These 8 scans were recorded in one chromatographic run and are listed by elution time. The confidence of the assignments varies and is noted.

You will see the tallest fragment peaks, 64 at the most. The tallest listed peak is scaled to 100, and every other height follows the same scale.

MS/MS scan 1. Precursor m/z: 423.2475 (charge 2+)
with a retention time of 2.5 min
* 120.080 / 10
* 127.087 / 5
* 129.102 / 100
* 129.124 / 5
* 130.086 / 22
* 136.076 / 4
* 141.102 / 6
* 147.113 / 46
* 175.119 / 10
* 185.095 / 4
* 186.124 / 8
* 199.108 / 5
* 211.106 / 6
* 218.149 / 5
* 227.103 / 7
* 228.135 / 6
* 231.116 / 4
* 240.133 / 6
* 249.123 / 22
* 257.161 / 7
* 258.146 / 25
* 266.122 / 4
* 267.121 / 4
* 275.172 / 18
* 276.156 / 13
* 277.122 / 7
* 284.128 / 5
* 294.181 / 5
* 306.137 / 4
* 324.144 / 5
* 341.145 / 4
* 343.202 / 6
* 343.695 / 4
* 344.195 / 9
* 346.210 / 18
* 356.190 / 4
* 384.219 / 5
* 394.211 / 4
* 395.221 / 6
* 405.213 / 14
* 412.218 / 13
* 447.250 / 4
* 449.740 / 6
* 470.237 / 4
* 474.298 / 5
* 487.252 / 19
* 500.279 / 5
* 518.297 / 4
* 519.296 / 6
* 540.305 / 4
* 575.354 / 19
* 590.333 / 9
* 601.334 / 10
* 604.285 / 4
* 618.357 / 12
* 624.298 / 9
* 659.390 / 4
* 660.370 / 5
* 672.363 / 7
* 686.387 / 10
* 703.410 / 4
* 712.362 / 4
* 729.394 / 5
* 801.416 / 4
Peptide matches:
#1 [Carbamyl]-VQTKAGAK, probability 75%
#2 VQTK[Carbamyl]AGAK, probability 10%
The site of the modification is ambiguous.
Explained peaks, taking the likeliest candidate:
m/z 129.10: y1-H2O
m/z 130.09: y1-NH3
m/z 147.11: y1
m/z 218.15: y2
m/z 257.16: y3-H2O
m/z 258.15: y3-NH3
m/z 275.17: y3
m/z 343.20: y7-H2O^2
m/z 343.70: y7-NH3^2
m/z 344.20: a3
m/z 346.21: y4
m/z 474.30: y5
m/z 500.28: b4
m/z 575.35: y6
m/z 686.39: y7-NH3
m/z 703.41: y7

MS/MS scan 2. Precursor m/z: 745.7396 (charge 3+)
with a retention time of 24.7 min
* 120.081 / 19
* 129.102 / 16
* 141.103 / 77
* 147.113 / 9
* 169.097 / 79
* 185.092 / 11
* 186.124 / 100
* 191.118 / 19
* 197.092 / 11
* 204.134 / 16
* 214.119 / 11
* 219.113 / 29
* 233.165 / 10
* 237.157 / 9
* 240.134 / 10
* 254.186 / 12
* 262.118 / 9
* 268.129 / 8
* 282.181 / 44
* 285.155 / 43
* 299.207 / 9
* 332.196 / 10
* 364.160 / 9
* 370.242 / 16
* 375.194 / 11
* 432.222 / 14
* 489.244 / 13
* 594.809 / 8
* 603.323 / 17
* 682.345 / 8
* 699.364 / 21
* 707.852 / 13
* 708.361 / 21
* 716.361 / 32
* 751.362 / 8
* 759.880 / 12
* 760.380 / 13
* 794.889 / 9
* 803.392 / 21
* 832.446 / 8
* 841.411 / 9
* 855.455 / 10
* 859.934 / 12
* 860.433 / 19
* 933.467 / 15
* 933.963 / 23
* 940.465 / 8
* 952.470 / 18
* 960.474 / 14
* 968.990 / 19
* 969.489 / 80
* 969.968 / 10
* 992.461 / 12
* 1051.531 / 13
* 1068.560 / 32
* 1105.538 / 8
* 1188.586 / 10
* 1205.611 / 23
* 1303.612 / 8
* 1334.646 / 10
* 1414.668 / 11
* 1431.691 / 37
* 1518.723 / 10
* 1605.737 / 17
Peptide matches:
#1 IK[Carbamidomethyl]AFLSSPEHVNRPINGNGK, probability 70%
#2 [Carbamidomethyl]-IKAFLSSPEHVNRPINGNGK, probability 5%
The site of the modification is ambiguous.
Explained peaks, taking the likeliest candidate:
m/z 120.08: Imm-F
m/z 129.10: y1-H2O
m/z 141.10: b2-H2O^2
m/z 147.11: y1
m/z 204.13: y2
m/z 282.18: b2-NH3
m/z 285.16: int ING
m/z 299.21: b2
m/z 332.20: int AFL
m/z 364.16: int PEH
m/z 370.24: b3
m/z 375.19: y4
m/z 489.24: y5
m/z 594.81: y11-NH3^2
m/z 603.32: y11^2
m/z 682.35: y7-NH3
m/z 699.36: y7
m/z 707.85: y13-NH3^2
m/z 716.36: y13^2
m/z 751.36: y14-NH3^2
m/z 759.88: y14^2
m/z 760.38: y14^2 iso1
m/z 794.89: y15-NH3^2
m/z 803.39: y15^2
m/z 855.46: y8
m/z 859.93: y16^2
m/z 860.43: y16^2 iso1
m/z 933.47: y17^2
m/z 933.96: y17^2 iso1
m/z 952.47: y9-NH3
m/z 960.47: y18-NH3^2
m/z 968.99: y18^2
m/z 1051.53: y10-NH3
m/z 1068.56: y10

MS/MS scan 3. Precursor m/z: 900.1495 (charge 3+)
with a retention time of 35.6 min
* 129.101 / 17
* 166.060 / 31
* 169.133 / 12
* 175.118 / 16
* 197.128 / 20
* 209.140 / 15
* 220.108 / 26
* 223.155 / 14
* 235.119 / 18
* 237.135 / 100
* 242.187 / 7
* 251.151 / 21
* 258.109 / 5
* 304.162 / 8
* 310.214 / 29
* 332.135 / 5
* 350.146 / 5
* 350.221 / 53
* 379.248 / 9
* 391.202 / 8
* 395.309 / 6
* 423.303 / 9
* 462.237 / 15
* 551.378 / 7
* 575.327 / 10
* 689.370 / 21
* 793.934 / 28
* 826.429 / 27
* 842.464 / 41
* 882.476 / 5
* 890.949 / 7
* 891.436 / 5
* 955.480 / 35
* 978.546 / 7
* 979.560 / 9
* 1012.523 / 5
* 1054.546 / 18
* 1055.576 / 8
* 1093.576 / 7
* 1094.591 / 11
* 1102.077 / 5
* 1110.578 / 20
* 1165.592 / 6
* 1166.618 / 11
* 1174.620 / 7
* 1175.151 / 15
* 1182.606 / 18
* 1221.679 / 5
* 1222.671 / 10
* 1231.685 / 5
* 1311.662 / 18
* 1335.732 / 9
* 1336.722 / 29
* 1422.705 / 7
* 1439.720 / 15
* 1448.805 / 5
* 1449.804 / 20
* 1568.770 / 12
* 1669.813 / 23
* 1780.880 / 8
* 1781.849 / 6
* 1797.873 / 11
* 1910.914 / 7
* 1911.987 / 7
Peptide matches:
#1 VHLKPVLLQTEQEQVEHNLASER as its M+1 isotope, probability 99%
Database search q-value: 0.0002
Explained peaks:
m/z 175.12: y1
m/z 209.14: a2
m/z 237.14: b2
m/z 304.16: y2
m/z 310.21: int PVL
m/z 350.22: b3
m/z 379.25: int HLK
m/z 391.20: y3
m/z 423.30: int PVLL
m/z 462.24: y4
m/z 575.33: y5
m/z 689.37: y6
m/z 826.43: y7
m/z 955.48: y8
m/z 1012.52: y17^2
m/z 1054.55: y9
m/z 1102.08: y19-NH3^2
m/z 1110.58: y19^2
m/z 1165.59: y20-H2O^2
m/z 1174.62: y20^2
m/z 1182.61: y10
m/z 1222.67: y21-NH3^2
m/z 1311.66: y11
m/z 1439.72: y12
m/z 1568.77: y13
m/z 1669.81: y14
m/z 1797.87: y15
m/z 1910.91: y16

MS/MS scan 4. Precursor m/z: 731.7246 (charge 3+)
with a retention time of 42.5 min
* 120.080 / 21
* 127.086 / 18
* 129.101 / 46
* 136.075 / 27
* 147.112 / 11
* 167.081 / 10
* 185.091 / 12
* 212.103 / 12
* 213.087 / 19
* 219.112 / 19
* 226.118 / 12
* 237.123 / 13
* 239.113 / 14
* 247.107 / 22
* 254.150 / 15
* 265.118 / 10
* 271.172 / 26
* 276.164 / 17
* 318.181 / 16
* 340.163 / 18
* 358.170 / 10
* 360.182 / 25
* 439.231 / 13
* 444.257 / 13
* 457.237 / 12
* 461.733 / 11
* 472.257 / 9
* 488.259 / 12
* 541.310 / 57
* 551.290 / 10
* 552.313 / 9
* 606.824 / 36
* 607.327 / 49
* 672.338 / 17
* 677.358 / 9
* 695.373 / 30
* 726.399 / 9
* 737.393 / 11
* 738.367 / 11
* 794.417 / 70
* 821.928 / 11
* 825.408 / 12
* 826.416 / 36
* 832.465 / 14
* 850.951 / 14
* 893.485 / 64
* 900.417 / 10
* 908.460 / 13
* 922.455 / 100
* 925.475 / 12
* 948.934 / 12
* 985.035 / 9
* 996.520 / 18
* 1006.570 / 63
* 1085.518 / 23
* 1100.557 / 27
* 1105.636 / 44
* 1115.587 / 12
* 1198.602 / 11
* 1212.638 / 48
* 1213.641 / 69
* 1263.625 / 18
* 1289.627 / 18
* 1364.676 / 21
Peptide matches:
#1 VK[Carbamyl]FAVLQTYGDTTHTLVEK, probability 40%
Explained peaks:
m/z 120.08: Imm-F
m/z 127.09: b2-H2O^2
m/z 129.10: y1-H2O
m/z 136.08: Imm-Y
m/z 147.11: y1
m/z 254.15: b2-NH3
m/z 271.17: b2
m/z 472.26: b4-NH3
m/z 738.37: y13-NH3^2
m/z 794.42: y14-H2O^2
m/z 1100.56: y10
m/z 1263.63: y11
m/z 1364.68: y12

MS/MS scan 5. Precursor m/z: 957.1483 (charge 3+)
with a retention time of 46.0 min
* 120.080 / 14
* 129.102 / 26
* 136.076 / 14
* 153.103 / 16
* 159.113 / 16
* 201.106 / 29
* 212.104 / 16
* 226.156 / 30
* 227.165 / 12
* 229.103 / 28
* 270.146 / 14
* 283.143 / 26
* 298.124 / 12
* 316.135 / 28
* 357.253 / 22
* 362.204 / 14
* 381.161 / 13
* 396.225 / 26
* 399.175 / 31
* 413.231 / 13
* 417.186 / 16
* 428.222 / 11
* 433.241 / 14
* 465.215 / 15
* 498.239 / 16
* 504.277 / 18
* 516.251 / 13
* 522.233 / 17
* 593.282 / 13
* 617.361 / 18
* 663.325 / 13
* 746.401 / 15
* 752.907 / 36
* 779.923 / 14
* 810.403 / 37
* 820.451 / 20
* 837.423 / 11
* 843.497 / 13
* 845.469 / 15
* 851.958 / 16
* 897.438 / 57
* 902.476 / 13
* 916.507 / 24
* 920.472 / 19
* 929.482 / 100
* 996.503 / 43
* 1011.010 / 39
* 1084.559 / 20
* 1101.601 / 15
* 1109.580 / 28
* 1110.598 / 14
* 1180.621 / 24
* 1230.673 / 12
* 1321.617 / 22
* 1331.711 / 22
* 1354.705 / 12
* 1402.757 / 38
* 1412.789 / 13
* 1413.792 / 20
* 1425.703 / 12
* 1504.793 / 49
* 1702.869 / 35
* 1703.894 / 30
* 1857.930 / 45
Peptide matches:
#1 SVPMSTVFYPSDGVATEK[Carbamidomethyl]AVELAANTK, probability 75%
Explained peaks:
m/z 120.08: Imm-F
m/z 129.10: y1-H2O
m/z 136.08: Imm-Y
m/z 159.11: a2
m/z 362.20: y3
m/z 433.24: y4
m/z 504.28: y5
m/z 516.25: int PMSTV
m/z 617.36: y6
m/z 746.40: y7
m/z 779.92: y15^2
m/z 837.42: y16^2
m/z 845.47: y8
m/z 916.51: y9
m/z 920.47: y18-H2O^2
m/z 929.48: y18^2
m/z 1011.01: y19^2
m/z 1084.56: y20^2
m/z 1230.67: y11
m/z 1331.71: y12
m/z 1402.76: y13
m/z 1857.93: y18

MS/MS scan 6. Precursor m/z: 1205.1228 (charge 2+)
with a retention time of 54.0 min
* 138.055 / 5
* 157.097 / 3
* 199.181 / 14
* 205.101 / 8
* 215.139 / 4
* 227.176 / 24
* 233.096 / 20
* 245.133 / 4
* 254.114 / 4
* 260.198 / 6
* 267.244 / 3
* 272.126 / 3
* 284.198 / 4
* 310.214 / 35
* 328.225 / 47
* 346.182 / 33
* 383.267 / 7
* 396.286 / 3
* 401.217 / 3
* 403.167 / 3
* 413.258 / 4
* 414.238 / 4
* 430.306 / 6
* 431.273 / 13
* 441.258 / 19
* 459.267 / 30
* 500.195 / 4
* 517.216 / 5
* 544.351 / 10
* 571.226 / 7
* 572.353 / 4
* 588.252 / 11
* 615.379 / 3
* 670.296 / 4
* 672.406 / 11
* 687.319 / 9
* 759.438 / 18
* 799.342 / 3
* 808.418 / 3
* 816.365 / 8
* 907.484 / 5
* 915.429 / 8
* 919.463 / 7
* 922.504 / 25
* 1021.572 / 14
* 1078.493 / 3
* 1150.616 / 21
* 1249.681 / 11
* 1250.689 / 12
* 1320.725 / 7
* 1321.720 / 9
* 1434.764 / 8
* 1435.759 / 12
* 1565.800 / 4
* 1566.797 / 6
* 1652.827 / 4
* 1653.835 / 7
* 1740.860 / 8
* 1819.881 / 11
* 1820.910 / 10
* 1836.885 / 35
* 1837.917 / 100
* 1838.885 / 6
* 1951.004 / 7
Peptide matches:
#1 IITMLPSSMN[Deamidated]AVEVYSGANGILK, probability 95%
Error: -0.9 ppm
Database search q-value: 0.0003
Explained peaks:
m/z 199.18: a2
m/z 205.10: int TM-CO
m/z 215.14: int IT
m/z 227.18: b2
m/z 233.10: int TM
m/z 245.13: int ML
m/z 254.11: int PSS-H2O
m/z 260.20: y2
m/z 272.13: int PSS
m/z 284.20: int GIL
m/z 310.21: b3-H2O
m/z 328.23: b3
m/z 346.18: int ITM
m/z 403.17: int PSSM
m/z 430.31: y4
m/z 431.27: a4
m/z 441.26: b4-H2O
m/z 459.27: b4
m/z 544.35: y5
m/z 572.35: b5
m/z 615.38: y6
m/z 672.41: y7
m/z 759.44: y8
m/z 919.46: y18^2
m/z 922.50: y9
m/z 1021.57: y10
m/z 1150.62: y11
m/z 1249.68: y12
m/z 1250.69: y12 iso1
m/z 1320.73: y13
m/z 1321.72: y13 iso1
m/z 1435.76: y14
m/z 1566.80: y15
m/z 1653.84: y16
m/z 1740.86: y17
m/z 1819.88: y18-H2O
m/z 1820.91: y18-NH3
m/z 1837.92: y18
m/z 1951.00: y19

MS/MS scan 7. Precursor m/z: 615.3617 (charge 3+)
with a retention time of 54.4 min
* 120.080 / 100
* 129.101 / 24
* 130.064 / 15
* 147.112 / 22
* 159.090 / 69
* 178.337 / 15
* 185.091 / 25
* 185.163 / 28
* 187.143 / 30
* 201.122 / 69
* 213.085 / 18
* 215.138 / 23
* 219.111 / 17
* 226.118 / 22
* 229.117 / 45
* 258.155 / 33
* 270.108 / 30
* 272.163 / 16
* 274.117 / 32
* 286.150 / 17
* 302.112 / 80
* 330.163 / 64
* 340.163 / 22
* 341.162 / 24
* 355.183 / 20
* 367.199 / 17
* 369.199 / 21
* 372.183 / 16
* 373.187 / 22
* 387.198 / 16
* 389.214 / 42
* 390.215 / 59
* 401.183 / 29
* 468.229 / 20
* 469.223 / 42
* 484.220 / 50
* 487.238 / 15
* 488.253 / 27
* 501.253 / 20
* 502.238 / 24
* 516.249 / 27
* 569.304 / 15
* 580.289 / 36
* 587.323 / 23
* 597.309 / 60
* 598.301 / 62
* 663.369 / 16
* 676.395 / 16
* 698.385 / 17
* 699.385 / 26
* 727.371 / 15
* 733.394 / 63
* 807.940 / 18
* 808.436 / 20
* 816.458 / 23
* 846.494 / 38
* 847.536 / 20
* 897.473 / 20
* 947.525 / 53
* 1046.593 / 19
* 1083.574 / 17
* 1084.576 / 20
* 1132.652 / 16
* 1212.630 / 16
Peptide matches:
#1 VLGLTLLQK[Carbamidomethyl]LDFPAMK, probability 30%
Explained peaks:
m/z 120.08: Imm-F
m/z 129.10: y1-H2O
m/z 147.11: y1
m/z 185.16: a2
m/z 807.94: y14-NH3^2
m/z 808.44: y14-NH3^2 iso1
m/z 816.46: y14^2

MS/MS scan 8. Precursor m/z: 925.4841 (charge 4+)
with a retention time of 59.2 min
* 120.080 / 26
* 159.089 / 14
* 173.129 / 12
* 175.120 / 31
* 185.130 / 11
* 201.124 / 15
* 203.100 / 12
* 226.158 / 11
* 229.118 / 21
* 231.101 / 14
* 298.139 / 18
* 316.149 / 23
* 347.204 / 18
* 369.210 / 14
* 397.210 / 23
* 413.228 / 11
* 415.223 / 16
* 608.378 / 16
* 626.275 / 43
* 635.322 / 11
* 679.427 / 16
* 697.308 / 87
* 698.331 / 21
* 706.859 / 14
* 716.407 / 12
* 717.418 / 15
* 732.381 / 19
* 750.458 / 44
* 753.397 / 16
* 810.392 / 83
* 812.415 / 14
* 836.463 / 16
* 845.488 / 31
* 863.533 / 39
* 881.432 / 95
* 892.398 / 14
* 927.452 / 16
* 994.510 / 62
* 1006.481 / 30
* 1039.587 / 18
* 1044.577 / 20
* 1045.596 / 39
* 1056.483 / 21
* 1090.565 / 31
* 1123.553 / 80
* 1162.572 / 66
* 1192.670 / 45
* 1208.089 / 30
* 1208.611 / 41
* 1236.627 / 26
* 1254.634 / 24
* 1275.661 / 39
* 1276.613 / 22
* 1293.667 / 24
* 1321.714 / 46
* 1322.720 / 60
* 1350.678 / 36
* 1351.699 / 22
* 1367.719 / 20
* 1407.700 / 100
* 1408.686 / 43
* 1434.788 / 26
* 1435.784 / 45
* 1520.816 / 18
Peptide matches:
#1 M[Oxidation]FEKLEKSPKPVVAAISGSC[Carbamidomethyl]LGGGLELAIAC[Carbamidomethyl]QYR as its M+3 isotope, probability 45%
#2 MFEKLEKSPKP[Oxidation]VVAAISGSC[Carbamidomethyl]LGGGLELAIAC[Carbamidomethyl]QYR as its M+3 isotope, probability 25%
#3 MFEKLEKSP[Oxidation]KPVVAAISGSC[Carbamidomethyl]LGGGLELAIAC[Carbamidomethyl]QYR as its M+3 isotope, probability 20%
The site of the modification is ambiguous.
Explained peaks, taking the likeliest candidate:
m/z 120.08: Imm-F
m/z 173.13: int IS-CO
m/z 175.12: y1
m/z 185.13: int AI
m/z 201.12: int IS
m/z 626.28: y4
m/z 697.31: y5
m/z 810.39: y6
m/z 836.46: b15^2
m/z 881.43: y7
m/z 994.51: y8
m/z 1123.55: y9
m/z 1236.63: y10
m/z 1275.66: y11-H2O
m/z 1276.61: y11-NH3
m/z 1293.67: y11
m/z 1350.68: y12
m/z 1351.70: b26^2
m/z 1407.70: y13
m/z 1520.82: y14

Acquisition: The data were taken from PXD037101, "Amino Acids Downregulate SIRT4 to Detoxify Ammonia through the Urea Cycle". Source organism: Mus musculus. The study asks how amino acids regulate ammonia removal and shows that SIRT4 removes lysine carbamylation from ornithine transcarbamylase (OTC K307) to inactivate it. These two runs are carbamyl-lysine-enriched peptide analyses of mouse liver, used to screen for carbamylated proteins. Sample conditions: material: liver; extract: carbamyl-lysine peptide immunoenrichment. Proteolytic enzyme: trypsin. Tandem mass spectra were obtained on Orbitrap Fusion Lumos by means of HCD fragmentation.